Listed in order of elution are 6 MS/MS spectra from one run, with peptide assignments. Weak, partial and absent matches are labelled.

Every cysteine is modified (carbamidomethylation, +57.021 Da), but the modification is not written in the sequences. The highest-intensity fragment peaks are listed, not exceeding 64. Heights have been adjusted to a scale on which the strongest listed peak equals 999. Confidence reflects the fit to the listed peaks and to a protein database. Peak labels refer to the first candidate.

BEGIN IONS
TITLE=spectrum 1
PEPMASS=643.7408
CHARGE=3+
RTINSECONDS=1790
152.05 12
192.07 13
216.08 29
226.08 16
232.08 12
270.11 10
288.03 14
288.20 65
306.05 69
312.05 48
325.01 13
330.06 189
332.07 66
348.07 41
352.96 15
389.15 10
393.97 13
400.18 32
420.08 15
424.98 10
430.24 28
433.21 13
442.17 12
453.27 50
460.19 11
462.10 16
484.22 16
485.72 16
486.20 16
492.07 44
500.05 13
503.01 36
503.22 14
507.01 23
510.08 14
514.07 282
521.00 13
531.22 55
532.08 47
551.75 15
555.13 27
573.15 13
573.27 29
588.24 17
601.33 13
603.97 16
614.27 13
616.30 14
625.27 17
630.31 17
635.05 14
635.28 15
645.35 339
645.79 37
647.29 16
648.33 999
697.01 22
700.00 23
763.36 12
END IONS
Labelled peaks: no ion series assigned
Leading candidate: no reliable match

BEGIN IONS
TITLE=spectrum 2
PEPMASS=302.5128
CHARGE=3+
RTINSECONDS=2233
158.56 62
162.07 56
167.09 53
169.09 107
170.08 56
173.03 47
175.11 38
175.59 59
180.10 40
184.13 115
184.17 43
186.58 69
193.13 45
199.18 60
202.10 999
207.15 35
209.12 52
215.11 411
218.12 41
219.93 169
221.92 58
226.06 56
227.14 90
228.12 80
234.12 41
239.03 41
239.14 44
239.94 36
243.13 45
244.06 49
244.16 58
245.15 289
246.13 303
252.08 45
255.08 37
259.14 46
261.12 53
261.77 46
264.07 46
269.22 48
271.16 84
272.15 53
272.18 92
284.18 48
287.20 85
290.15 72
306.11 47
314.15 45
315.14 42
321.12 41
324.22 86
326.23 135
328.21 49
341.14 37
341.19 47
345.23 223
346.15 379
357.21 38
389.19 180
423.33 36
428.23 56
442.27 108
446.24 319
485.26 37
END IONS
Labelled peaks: no ion series assigned
Leading candidate: unassigned

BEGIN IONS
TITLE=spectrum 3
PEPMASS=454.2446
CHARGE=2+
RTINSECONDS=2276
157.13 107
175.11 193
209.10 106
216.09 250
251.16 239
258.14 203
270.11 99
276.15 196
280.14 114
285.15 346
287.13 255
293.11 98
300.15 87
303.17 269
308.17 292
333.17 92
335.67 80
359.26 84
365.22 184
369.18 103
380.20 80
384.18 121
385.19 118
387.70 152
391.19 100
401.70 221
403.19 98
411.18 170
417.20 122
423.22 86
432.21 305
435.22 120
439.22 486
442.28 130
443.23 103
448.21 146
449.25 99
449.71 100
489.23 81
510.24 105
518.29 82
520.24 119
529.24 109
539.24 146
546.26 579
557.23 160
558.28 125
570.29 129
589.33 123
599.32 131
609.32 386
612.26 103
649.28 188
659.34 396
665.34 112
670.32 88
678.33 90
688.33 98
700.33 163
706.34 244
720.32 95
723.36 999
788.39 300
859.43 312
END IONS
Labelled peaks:
* 258.14 = y2-H2O+
* 276.15 = y2+
* 439.22 = y3+
* 609.32 = y5+
* 706.34 = y6-NH3+
* 723.36 = y6+
Leading candidate: ALNGLYEK
Reliability: leaning
Close rivals: -

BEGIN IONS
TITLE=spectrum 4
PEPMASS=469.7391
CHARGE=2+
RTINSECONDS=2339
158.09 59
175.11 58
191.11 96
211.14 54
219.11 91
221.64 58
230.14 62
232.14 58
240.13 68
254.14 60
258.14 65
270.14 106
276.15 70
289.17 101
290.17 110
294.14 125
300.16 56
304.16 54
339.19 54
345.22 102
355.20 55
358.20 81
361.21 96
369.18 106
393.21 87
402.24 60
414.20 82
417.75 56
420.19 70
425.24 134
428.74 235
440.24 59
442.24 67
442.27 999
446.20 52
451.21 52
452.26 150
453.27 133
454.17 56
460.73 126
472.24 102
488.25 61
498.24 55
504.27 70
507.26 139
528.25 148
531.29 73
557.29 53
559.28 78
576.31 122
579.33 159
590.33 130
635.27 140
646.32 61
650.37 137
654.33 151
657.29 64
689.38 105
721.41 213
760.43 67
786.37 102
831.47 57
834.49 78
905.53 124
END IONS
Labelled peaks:
* 294.14 = y2+
* 393.21 = y3+
* 460.73 = precursor-H2O++
* 507.26 = y4+
* 528.25 = b5-H2O+
* 590.33 = y5-CH4SO+
* 654.33 = y5+
Leading candidate: QGVFNVM(ox)K
Reliability: fairly confident
Close rivals: -
Matched intensity: 13%; Species: Pseudomonas phage

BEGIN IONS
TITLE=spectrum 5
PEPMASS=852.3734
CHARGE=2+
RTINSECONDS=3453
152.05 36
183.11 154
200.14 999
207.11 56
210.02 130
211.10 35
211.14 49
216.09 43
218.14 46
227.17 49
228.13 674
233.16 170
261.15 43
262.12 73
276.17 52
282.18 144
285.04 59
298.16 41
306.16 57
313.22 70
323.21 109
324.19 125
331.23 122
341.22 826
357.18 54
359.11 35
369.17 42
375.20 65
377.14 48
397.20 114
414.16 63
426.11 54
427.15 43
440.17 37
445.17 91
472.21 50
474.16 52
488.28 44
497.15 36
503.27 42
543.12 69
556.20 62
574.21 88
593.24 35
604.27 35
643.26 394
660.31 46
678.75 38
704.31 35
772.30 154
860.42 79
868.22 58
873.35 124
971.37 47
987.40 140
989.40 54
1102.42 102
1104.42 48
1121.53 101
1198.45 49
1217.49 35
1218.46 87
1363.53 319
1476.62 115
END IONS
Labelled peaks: no ion series assigned
Leading candidate: none found

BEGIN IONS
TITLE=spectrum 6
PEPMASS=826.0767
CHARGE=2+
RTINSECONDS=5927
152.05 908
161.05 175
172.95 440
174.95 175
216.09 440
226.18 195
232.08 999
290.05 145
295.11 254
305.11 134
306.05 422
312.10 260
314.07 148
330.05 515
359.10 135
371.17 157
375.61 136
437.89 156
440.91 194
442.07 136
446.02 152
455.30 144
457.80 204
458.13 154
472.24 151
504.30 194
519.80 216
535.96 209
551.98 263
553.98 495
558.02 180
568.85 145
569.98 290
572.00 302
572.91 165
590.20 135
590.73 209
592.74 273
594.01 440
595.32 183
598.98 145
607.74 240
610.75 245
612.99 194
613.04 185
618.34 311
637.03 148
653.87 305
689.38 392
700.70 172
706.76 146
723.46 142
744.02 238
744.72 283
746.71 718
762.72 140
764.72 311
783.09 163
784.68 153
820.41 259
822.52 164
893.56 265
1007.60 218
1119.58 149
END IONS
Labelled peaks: no ion series assigned
Leading candidate: unknown

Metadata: Sample organism: Pseudomonas phage LUZ19. Proteomic characterisation of purified virions of the lytic Pseudomonas aeruginosa phage LUZ19, done alongside cryo-electron microscopy of the virion structure and cryo-electron tomography of its attachment to host cells. A single sample was analysed to identify the virion proteins. The protease used was trypsin. The experiment used impact II as its mass spectrometer.